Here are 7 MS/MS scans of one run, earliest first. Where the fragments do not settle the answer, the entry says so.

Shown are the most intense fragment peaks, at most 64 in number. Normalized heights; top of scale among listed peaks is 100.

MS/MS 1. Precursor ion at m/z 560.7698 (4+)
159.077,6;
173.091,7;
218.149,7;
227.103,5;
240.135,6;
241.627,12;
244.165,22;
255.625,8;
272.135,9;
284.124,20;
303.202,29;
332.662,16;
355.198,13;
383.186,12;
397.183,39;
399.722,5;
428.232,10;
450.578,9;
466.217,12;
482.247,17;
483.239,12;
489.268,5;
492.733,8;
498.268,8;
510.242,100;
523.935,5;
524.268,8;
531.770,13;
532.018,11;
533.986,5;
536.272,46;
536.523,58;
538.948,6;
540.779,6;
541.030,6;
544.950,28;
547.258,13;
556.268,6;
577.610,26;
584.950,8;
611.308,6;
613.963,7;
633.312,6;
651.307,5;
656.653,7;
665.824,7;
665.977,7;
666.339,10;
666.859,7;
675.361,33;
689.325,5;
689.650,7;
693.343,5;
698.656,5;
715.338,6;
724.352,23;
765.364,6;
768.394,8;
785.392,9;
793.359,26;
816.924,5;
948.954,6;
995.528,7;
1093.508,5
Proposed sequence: RDTHPGEPEKPPRS[Phospho]SAN[Deamidated]GVK, 0.45
Matched peaks: 303.202 (y_3); 489.268 (y_5); 1093.508 (y_10); 547.258 (y_10^2); 611.308 (y_11^2); 724.352 (y_13^2); 483.239 (y_13^3); 577.610 (y_16^3); 272.135 (b_2); 510.242 (b_4); 255.625 (b_4^2); 332.662 (b_6^2); 793.359 (b_7); 397.183 (b_7^2); 383.186 (b_10^3); 698.656 (b_19^3); 995.528 (y_10-H3PO4); 498.268 (y_10-H3PO4^2); 675.361 (y_13-H3PO4^2); 715.338 (y_13-H2O^2); 768.394 (y_15-H3PO4^2); 816.924 (y_16-H3PO4^2); 948.954 (b_18-H3PO4^2); 482.247 (a_4); 765.364 (a_7); 536.272 (precursor-H3PO4^4); 556.268 (precursor-H2O^4); 159.077 (int SA); 227.103 (int EP); 284.124 (int PGE); 355.198 (int PEK); 536.523 (precursor-H3PO4^4 13C)

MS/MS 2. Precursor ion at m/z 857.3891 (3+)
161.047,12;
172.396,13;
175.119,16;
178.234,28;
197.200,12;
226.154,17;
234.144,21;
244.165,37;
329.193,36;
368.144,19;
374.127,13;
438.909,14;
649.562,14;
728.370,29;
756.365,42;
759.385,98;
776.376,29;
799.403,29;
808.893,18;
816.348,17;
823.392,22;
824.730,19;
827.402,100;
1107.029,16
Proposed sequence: TARPNSEAPLS[Phospho]GSEDADDSNKLSK picked at isotope +1, 0.30; TARPNSEAPLSGS[Phospho]EDADDSNKLSK picked at isotope +1, 0.25
These differ only in where the modification sits.
Matched peaks, assuming the first: 234.144 (y_2); 329.193 (b_3); 756.365 (b_7); 827.402 (b_8); 728.370 (a_7); 799.403 (a_8)

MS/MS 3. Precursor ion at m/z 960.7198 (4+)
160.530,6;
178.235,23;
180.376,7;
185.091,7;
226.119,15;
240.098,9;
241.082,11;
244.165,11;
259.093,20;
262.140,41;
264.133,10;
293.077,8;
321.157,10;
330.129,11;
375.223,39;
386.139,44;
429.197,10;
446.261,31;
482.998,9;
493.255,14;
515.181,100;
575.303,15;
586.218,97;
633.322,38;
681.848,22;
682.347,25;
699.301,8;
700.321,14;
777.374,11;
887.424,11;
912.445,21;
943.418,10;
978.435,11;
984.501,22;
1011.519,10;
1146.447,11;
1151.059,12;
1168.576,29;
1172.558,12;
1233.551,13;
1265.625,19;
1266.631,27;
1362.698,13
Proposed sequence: SSGGTPLHS[Phospho]PLHTPRASPTGTPGTTPPPSPGGGVGGAAWR picked at isotope +2, 0.15; SSGGT[Phospho]PLHSPLHTPRASPTGTPGTTPPPSPGGGVGGAAWR picked at isotope +2, 0.10; SSGGTPLHSPLHTPRAS[Phospho]PTGTPGTTPPPSPGGGVGGAAWR picked at isotope +2, 0.10; SSGGTPLHSPLHT[Phospho]PRASPTGTPGTTPPPSPGGGVGGAAWR picked at isotope +2, 0.05
These differ only in where the modification sits.
Matched peaks, assuming the first: 984.501 (y_11); 1168.576 (y_13); 1265.625 (y_14); 633.322 (y_14^2); 1362.698 (y_15); 681.848 (y_15^2); 1233.551 (b_12-H2O); 1011.519 (b_21-H3PO4^2); 682.347 (y_15^2 13C); 1266.631 (y_14 13C)

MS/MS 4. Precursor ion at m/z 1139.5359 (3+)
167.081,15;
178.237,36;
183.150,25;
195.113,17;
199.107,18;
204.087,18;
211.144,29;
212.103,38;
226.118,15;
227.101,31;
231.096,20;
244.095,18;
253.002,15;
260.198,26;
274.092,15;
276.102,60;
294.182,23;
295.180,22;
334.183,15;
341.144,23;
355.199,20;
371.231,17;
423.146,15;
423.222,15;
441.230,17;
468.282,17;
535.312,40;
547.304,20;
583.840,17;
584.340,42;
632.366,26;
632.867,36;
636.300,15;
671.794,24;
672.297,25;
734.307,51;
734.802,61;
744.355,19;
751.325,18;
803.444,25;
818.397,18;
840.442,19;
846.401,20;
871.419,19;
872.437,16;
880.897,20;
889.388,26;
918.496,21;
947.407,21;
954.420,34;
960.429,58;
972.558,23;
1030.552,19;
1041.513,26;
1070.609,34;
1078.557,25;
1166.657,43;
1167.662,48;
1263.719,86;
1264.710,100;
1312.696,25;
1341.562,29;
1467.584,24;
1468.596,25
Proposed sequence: FPVREDLS[Phospho]DVTDEDTGPAQPPPPSKLPGAFR picked at isotope +1, 0.30; FPVREDLS[Phospho]DVTDEDTGPAQ[Deamidated]PPPPSKLPGAFR, 0.25
A deamidated peptide is hard to tell from a heavier isotope of the unmodified one.
Matched peaks, assuming the first: 547.304 (y_5); 972.558 (y_9); 535.312 (y_10^2); 1166.657 (y_11); 583.840 (y_11^2); 1263.719 (y_12); 632.366 (y_12^2); 744.355 (b_6); 840.442 (b_7-NH3); 1041.513 (b_9-H3PO4); 584.340 (y_11^2 13C); 632.867 (y_12^2 13C); 1167.662 (y_11 13C)

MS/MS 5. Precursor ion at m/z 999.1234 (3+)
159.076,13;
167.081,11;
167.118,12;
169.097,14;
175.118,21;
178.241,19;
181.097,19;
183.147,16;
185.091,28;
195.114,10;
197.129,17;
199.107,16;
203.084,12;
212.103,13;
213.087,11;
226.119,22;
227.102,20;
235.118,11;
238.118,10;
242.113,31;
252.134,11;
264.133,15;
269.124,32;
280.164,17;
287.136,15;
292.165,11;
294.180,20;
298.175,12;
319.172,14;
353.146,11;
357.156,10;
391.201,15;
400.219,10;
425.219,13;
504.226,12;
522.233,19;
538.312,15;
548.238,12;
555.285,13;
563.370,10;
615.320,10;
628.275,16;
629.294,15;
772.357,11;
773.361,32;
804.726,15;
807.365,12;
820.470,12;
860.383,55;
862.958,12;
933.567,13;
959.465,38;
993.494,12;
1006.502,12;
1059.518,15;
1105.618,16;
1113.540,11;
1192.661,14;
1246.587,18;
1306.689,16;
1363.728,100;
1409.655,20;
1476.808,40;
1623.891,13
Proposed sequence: IYIDS[Phospho]PTNTSISAASFSSLVSPQGGDGSR picked at isotope +1, 0.45; IY[Phospho]IDSPTN[Deamidated]TSISAASFSSLVSPQGGDGSR, 0.25; IY[Phospho]IDSPTNTSISAASFSSLVSPQGGDGSR picked at isotope +1, 0.10
Matched peaks, assuming the first: 175.118 (y_1); 319.172 (y_3); 548.238 (y_6); 773.361 (y_8); 860.383 (y_9); 959.465 (y_10); 1246.587 (y_13); 1113.540 (y_23^2)

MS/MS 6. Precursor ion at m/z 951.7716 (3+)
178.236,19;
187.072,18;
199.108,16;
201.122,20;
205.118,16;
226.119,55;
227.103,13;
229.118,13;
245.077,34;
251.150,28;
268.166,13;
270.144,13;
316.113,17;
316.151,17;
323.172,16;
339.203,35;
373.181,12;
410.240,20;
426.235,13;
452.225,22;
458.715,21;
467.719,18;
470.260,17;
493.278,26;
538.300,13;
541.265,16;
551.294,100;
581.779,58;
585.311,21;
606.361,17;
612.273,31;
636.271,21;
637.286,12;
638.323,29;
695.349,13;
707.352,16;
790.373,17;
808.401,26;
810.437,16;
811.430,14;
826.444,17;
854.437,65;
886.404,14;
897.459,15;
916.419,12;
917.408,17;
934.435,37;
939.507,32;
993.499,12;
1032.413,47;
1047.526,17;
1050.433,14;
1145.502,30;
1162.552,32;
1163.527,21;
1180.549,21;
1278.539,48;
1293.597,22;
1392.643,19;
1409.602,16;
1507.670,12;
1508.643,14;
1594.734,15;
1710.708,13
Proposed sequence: HLSNVSS[Phospho]TGSIDMVDSPQLATLADEVS, 0.65; HLSNVSST[Phospho]GSIDMVDSPQLATLADEVS, 0.25; HLSNVS[Phospho]STGSIDMVDSPQLATLADEVS, 0.05
These differ only in where the modification sits.
Species: Mus musculus
Matched peaks, assuming the first: 205.118 (y_2); 251.150 (b_2); 452.225 (b_4); 551.294 (b_5); 638.323 (b_6); 1050.433 (b_10); 1278.539 (b_12); 1508.643 (b_14); 1710.708 (b_16); 316.151 (y_3-H2O); 707.352 (b_7-H3PO4); 808.401 (b_8-H3PO4); 1032.413 (b_10-H2O); 1145.502 (b_11-H2O); 1180.549 (b_12-H3PO4); 316.113 (int ADE); 339.203 (int PQL); 410.240 (int PQLA); 426.235 (int SPQL)

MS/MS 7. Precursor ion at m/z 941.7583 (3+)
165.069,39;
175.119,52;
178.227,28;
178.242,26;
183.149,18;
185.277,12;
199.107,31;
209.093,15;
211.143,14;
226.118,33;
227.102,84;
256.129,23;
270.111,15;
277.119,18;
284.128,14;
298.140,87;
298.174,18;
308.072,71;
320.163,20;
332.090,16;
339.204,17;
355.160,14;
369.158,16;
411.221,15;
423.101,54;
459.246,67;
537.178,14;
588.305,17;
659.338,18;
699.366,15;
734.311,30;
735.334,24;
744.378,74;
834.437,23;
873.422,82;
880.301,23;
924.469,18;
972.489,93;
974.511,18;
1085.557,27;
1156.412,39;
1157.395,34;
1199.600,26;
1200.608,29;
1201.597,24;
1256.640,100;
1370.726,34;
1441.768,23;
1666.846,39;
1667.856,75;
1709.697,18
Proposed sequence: M[Oxidation]C[Carbamidomethyl]DPGMTAFEPEALGNLVEGLDFHR picked at isotope +1, 0.70
Matched peaks: 175.119 (y_1); 459.246 (y_3); 744.378 (y_6); 873.422 (y_7); 972.489 (y_8); 1256.640 (y_11); 1666.846 (y_15); 308.072 (b_2); 423.101 (b_3); 880.301 (b_8); 1156.412 (b_10); 199.107 (int EP-CO); 209.093 (int EP-H2O); 227.102 (int EP); 270.111 (int DPG); 277.119 (int FE); 298.140 (int PEA); 411.221 (int PEAL); 1667.856 (y_15 13C)

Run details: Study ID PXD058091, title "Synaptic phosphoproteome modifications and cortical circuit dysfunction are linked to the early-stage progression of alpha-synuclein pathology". This sample is of Mus musculus origin. Recorded for this sample: strain: C57; material: sensorimotor cortex homogenate; treatment: alpha-synuclein preformed fibrils; time: 3 months post-injection; extract: phosphopeptide enrichment (PolyMAC). Proteins were cut into peptides with trypsin. The measurements used Orbitrap Fusion Lumos as the mass spectrometer and HCD for fragmentation.